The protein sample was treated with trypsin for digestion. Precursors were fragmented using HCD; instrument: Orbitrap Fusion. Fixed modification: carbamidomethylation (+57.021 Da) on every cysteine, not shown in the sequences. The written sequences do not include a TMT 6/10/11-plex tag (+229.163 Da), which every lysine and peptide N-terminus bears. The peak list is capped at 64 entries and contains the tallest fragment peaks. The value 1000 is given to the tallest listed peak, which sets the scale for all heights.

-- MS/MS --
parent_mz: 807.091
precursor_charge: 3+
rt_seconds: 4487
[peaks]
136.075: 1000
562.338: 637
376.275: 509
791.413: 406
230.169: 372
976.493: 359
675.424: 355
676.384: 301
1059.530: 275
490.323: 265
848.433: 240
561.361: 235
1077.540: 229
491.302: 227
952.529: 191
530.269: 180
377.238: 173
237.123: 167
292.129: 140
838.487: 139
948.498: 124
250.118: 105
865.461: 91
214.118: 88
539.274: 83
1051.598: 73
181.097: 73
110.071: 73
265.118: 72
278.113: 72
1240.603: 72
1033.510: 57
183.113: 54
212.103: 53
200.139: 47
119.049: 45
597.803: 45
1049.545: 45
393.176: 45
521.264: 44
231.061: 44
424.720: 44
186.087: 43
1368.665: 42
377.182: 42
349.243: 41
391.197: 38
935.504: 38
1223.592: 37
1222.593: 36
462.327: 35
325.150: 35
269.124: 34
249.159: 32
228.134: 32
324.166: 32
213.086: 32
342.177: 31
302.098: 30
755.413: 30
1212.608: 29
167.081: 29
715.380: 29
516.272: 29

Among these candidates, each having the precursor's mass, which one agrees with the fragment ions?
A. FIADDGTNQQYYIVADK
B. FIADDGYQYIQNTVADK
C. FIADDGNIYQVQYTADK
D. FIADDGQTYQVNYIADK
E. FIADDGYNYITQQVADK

Answer: D (FIADDGQTYQVNYIADK). b and y ions matched to peaks: 9 for A, 9 for B, 9 for C, 17 for D and 9 for E.

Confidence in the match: 0.99
Peak identities: 136.075 (imm. Y) | 562.338 (y3) | 376.275 (y1) | 791.413 (b5) | 230.169 (whole tag) | 976.493 (b7) | 675.424 (y4) | 676.384 (b4) | 1059.530 (b8-18) | 490.323 (b2) | 848.433 (b6) | 561.361 (b3) | 1077.540 (b8) | 491.302 (y2) | 952.529 (y6) | 377.238 (b1) | 237.123 (internal TY-28) | 292.129 (internal YQ) | 838.487 (y5) | 948.498 (a7) | 250.118 (internal NY-28) | 214.118 (internal VN) | 1051.598 (y7) | 265.118 (internal TY) | 278.113 (internal NY) | 1240.603 (b9) | 200.139 (internal QV-28) | 1049.545 (a8) | 393.176 (internal QTY) | 231.061 (internal DD) | 186.087 (internal GQ) | 1368.665 (b10) | 377.182 (internal VNY) | 349.243 (a1) | 391.197 (internal YQV) | 935.504 (y6-17) | 1223.592 (b9-18 M+1) | 1222.593 (b9-18) | 462.327 (a2) | 228.134 (internal QV) | 342.177 (internal QVN) | 302.098 (internal ADD) | 1212.608 (a9)